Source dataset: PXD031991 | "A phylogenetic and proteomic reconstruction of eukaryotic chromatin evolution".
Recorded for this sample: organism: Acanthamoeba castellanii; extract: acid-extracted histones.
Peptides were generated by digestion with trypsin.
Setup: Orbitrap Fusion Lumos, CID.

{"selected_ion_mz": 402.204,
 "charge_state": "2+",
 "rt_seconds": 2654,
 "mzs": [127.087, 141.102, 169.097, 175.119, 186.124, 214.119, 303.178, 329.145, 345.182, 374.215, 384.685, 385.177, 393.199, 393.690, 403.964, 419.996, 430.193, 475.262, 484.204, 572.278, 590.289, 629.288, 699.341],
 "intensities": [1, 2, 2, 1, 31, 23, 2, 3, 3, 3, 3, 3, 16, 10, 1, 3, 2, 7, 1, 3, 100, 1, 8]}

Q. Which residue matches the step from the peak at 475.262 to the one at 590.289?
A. The interval measures 115.027 and matches aspartate (D), residue mass 115.027.

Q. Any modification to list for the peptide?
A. Modifications to report: none.

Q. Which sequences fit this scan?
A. NVDTAQR (confidence 99%)

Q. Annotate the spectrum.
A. y1 at 175.119, a2 at 186.124, b2 at 214.119, y2 at 303.178, b3 at 329.145, y6²⁺ at 345.182, y3 at 374.215, prec-H2O²⁺ at 393.199, prec-NH3²⁺ at 393.690, b4 at 430.193, y4 at 475.262, b5-NH3 at 484.204, y5-H2O at 572.278, y5 at 590.289, b6 at 629.288

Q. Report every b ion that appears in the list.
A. b2, b3, b4 and b6.

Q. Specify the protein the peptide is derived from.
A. Uncharacterized protein (NVIE_016740, A0A060HS03, Nitrososphaera viennensis), residues 355 to 361.

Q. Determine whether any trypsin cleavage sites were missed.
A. No.

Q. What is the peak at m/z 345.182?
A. m/z 345.182: y6²⁺, the last 6 residues (VDTAQR), charge 2+.